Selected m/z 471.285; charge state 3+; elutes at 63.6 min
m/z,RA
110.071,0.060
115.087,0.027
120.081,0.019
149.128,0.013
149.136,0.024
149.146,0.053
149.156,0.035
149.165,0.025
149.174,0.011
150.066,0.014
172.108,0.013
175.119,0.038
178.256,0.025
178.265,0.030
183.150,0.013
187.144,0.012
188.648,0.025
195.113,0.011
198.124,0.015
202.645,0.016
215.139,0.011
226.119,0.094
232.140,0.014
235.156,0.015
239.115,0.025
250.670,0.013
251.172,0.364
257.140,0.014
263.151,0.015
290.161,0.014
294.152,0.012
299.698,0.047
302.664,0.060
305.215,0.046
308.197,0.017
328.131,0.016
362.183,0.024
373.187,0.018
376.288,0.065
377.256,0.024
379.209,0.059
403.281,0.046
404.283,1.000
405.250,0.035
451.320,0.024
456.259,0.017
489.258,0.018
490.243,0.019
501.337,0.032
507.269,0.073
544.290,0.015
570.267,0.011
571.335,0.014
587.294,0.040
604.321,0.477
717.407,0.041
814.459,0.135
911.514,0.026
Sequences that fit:
  [TMTpro]-VPPPLPQFGR - 0.99
Theoretical neutral mass: 1410.8308 Da; Explained intensity: 69%; Bond coverage: 9 of 9; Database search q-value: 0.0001; From protein: Creatine kinase S-type, mitochondrial (Ckmt2, Q6P8J7); Residues: 409-418; Species: Mus musculus; Neutral mass: 1410.833 Da; Order not fixed by the main ion series: none
Labelled peaks:
* 120.08 = immonium F
* 175.12 = y1
* 195.11 = internal PP
* 198.12 = internal PQ-CO
* 226.12 = internal PQ
* 232.14 = y2
* 294.15 = y5-NH3 2+
* 302.66 = y5 2+
* 305.22 = tag ion
* 308.20 = internal PPL
* 362.18 = y3-NH3
* 373.19 = internal PQF
* 376.29 = a1
* 379.21 = y3
* 404.28 = b1
* 405.25 = internal PPPL
* 456.26 = y8 2+
* 489.26 = y4-H2O
* 490.24 = y4-NH3
* 501.34 = b2
* 507.27 = y4
* 587.29 = y5-NH3
* 604.32 = y5
* 717.41 = y6
* 814.46 = y7
* 911.51 = y8

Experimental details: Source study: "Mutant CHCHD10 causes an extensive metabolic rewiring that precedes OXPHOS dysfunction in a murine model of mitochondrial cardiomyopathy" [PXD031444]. Origin (species): Mus musculus. Sample details: material: heart. Proteolytic enzyme: trypsin. Mass spectrometer: Orbitrap Fusion Lumos. Fragmentation method: HCD.